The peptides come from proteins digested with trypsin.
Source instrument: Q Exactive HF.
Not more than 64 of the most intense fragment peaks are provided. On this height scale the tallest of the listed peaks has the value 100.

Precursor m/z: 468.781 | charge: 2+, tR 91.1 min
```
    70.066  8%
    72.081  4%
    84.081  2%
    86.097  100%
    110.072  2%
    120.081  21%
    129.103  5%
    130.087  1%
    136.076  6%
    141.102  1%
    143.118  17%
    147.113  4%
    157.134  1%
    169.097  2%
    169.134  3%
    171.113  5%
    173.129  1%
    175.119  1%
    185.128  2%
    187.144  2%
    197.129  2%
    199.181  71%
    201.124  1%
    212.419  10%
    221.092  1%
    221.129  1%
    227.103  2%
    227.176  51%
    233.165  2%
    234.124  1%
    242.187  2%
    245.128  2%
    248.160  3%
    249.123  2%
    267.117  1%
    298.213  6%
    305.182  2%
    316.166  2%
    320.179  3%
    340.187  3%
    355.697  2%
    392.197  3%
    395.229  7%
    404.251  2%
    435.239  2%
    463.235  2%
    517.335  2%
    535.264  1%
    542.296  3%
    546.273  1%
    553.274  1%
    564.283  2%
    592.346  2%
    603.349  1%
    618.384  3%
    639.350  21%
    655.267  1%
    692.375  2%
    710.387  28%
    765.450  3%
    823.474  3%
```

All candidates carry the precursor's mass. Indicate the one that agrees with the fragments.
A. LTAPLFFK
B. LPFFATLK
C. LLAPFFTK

Choice C, LLAPFFTK. Matched b and y ions by option: 2 for A, 2 for B and 11 for C.

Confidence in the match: 99%
Annotation: 70.066 P immonium | 84.081 K-NH3 immonium | 86.097 L/I immonium | 120.081 F immonium | 129.103 y1-H2O | 130.087 y1-NH3 | 141.102 int(AP-CO) | 147.113 y1 | 157.134 int(LA-CO) | 169.097 int(AP) | 185.128 int(LA) | 199.181 a2 | 221.129 int(FT-CO) | 227.176 b2 | 245.128 int(PF) | 248.160 y2 | 249.123 int(FT) | 298.213 b3 | 316.166 int(APF) | 320.179 y5^2 | 355.697 y6^2 | 392.197 int(PFF) | 395.229 y3 | 463.235 int(APFF) | 542.296 y4 | 639.350 y5 | 692.375 y6-H2O | 710.387 y6 | 823.474 y7